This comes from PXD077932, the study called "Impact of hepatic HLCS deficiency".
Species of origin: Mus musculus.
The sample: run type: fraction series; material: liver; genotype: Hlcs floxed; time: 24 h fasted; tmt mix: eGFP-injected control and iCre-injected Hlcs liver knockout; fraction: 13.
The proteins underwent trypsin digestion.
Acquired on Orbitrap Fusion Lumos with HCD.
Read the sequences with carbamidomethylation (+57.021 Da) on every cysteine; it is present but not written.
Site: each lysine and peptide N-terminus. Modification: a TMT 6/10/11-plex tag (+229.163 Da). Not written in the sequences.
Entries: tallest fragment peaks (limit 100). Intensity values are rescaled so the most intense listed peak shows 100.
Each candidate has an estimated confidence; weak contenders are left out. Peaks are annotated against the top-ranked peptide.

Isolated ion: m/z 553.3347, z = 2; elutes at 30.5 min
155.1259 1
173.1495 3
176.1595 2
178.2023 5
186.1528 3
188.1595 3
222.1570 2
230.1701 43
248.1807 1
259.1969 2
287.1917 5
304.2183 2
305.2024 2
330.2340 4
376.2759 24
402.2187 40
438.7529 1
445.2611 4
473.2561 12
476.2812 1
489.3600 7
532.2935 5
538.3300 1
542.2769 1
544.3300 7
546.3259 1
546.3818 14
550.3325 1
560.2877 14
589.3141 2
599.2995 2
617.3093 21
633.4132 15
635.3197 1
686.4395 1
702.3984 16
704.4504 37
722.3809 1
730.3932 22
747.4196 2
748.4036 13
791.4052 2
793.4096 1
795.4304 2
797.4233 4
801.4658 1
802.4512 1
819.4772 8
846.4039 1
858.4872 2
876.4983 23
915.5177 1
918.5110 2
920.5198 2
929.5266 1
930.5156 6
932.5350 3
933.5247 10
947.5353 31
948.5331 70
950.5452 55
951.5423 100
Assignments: 230.1701 is cleaved tag, 259.1969 is a1, 287.1917 is b1, 376.2759 is y1, 402.2187 is b2, 445.2611 is a3, 473.2561 is b3, 489.3600 is y2, 532.2935 is a4, 542.2769 is b4-H2O, 544.3300 is precursor-H2O++, 546.3818 is y3, 560.2877 is b4, 589.3141 is a5, 599.2995 is b5-H2O, 617.3093 is b5, 633.4132 is y4, 686.4395 is y5-H2O, 702.3984 is a6, 704.4504 is y5, 730.3932 is b6, 801.4658 is y6-H2O, 802.4512 is y6-NH3, 819.4772 is y6
Proposed sequence: GDASGLK
Confidence in the match: 99%
Mods: only the fixed ones | Precursor mass error: +0.3 ppm | Cleavages seen: 6 of 6 | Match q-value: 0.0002 | Neutral mass: 1104.655 Da | Order not fixed by the main ion series: none